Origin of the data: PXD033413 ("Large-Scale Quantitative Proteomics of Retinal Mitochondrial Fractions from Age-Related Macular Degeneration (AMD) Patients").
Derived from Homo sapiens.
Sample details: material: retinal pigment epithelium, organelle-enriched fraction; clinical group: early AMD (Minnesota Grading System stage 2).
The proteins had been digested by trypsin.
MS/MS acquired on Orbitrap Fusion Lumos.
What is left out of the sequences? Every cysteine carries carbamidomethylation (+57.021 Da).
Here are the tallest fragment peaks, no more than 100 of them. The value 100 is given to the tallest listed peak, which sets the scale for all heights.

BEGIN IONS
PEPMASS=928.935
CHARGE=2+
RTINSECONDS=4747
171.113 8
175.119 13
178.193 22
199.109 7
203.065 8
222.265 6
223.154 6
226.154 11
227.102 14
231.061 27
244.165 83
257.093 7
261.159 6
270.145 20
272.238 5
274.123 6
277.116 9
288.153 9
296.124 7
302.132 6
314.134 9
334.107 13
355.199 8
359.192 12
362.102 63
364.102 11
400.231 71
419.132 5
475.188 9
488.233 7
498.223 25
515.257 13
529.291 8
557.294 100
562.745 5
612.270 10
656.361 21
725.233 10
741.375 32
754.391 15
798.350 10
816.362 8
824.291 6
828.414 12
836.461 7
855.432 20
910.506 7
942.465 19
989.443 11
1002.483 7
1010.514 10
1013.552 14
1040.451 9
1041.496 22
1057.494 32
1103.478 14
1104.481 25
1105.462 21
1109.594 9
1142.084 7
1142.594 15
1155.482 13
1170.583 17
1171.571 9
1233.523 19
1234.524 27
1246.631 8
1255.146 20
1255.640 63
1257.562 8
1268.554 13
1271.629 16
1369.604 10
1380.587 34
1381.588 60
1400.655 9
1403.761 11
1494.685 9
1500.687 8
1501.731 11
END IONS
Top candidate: AVGESDGSIWNPDGIDPK 90%
Formula: C80H121N21O30; Calculated mass: 1855.8588 Da; Backbone bonds with an ion: 8 of 17; Measured neutral mass: 1855.855 Da; Peptide ends: one end was not made by the enzyme
Interpreted peaks:
ion	m/z
b2+	171.113
y2-H2O+	226.154
y2+	244.165
y3+	359.192
y5+	529.291
y7+	741.375
b9-H2O+	798.350
b9+	816.362
y8+	855.432
y9+	1041.496
y14+	1500.687